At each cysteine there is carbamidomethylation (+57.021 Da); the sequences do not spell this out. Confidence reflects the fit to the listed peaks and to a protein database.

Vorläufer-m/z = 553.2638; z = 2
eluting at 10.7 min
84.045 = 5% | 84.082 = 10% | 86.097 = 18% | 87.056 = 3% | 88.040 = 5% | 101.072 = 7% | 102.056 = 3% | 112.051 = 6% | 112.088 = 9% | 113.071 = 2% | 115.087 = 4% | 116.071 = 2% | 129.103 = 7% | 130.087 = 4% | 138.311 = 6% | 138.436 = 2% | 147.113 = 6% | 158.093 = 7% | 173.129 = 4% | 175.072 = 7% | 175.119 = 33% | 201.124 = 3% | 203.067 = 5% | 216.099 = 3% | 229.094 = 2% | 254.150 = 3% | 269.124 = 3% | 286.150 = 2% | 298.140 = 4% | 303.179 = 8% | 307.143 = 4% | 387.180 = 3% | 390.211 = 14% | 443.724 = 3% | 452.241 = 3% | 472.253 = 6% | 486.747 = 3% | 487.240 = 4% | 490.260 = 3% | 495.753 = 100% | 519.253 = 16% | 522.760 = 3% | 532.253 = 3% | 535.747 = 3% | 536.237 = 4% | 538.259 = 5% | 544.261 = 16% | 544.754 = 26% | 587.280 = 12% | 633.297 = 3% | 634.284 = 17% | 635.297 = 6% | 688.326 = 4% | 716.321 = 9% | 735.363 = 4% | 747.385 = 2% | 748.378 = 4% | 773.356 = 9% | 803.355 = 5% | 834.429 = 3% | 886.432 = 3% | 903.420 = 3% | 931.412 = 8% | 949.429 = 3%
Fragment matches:
495.753: y8(2+)
175.119: y1
544.754: parent-17(2+)
86.097: immonium L/I
634.284: y5
519.253: y4
544.261: parent-18(2+)
390.211: y3
587.280: b5
716.321: b6
773.356: y6-17
112.088: immonium R-17
931.412: b8
303.179: y2
101.072: immonium Q
158.093: y1-17
175.072: a2
472.253: b4
203.067: b2
84.045: immonium E-18
803.355: b7
88.040: a1
173.129: int. SL-28
298.140: b3-18
688.326: a6
487.240: y8-17(2+)
443.724: y7-17(2+)
387.180: y6-17(2+)
886.432: y7-17
102.056: immonium E
903.420: a8
216.099: int. SQ
201.124: int. SL
486.747: y8-18(2+)
452.241: y7(2+)
286.150: y2-17
Best hit: DSLRDESQR [99%]
Monoisotopic mass: 1104.5160 Da
Precursor mass error: -2.6 ppm
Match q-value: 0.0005
Species: Homo sapiens
Neutral mass: 1104.513 Da

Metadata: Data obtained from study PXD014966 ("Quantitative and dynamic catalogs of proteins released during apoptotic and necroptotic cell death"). The sample was sourced from Homo sapiens. Recorded for this sample: treatment: vehicle (DMSO); time: 7 h; method: label-free. The sample was digested using trypsin. Fragmentation mode: HCD.